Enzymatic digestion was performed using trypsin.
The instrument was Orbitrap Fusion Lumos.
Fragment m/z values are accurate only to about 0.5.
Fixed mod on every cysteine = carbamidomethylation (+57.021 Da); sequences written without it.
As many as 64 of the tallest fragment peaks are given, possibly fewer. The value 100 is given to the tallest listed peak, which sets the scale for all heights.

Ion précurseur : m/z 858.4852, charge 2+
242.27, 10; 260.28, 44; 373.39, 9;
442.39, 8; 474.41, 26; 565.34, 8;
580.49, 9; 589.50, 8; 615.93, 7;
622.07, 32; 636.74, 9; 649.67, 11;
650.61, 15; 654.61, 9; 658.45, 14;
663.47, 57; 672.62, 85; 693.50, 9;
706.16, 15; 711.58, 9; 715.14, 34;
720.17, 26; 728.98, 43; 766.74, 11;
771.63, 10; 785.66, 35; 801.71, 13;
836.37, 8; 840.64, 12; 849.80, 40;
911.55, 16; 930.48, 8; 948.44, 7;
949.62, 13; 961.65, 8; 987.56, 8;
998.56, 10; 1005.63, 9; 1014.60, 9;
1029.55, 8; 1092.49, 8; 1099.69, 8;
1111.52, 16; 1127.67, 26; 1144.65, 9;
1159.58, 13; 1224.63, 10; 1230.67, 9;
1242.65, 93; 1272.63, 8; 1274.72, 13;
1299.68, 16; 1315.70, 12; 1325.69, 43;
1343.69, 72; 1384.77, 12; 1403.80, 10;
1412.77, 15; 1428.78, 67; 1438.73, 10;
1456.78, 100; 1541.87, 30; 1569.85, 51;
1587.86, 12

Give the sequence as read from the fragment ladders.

Precursor m/z 858.4852, charge 2+, neutral mass 1714.956 Da.

y ladder (C-terminus first), start = water + proton (19.018):
y2 260.28: +241.26 = a gap, perhaps K/Q + L/I
y3 373.39: +113.11 = L/I
y4 474.41: +101.02 = T
y5 589.50: +115.09 = D
y? 1005.63: +416.13 = an unassigned stretch
y? 1274.72: +269.09 = a gap, perhaps L/I + R
y? 1403.80: +129.08 = E
What is left from the last y ion to MH+: 312.16 = a mass that would fit R + R

b ladder, starting at 1.007 for a proton, read from the N-terminus:
b? 442.39: +441.38 = an unassigned stretch
b? 711.58: +269.19 = a gap, perhaps L/I + R
b? 840.64: +129.06 = E
b? 911.55: +70.91 = A
b? 998.56: +87.01 = S
b? 1127.67: +129.11 = E
b? 1242.65: +114.98 = D
b? 1343.69: +101.04 = T
b? 1456.78: +113.09 = L/I
b? 1569.85: +113.07 = L/I
Last b ion to MH+ minus water: 128.10 = K/Q

That gives (312.16 Da)E(269.19 Da)EASEDTLL(K/Q); these steps do not settle the rest. Read L as L or I.

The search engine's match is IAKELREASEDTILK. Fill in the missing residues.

- IAK: calculated 312.216, observed 312.16
- LR: calculated 269.185, observed 269.19
Whole peptide: calculated 1714.947 Da, measured 1714.956.

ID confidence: fairly confident
Peak labels:
242.27	y(2)-H2O
260.28	y(2)
373.39	y(3)
442.39	b(4)
474.41	y(4)
589.50	y(5)
622.07	b(11)^2
672.62	b(12)^2
693.50	b(6)-H2O
711.58	b(6)
728.98	b(13)^2
766.74	y(13)^2
785.66	b(14)^2
840.64	b(7)
849.80	parent-H2O^2
911.55	b(8)
987.56	y(9)-H2O
998.56	b(9)
1005.63	y(9)
1099.69	a(10)
1127.67	b(10)
1144.65	y(10)-NH3
1224.63	b(11)-H2O
1242.65	b(11)
1274.72	y(11)
1315.70	a(12)
1325.69	b(12)-H2O
1343.69	b(12)
1403.80	y(12)
1438.73	b(13)-H2O
1456.78	b(13)
1541.87	a(14)
1569.85	b(14)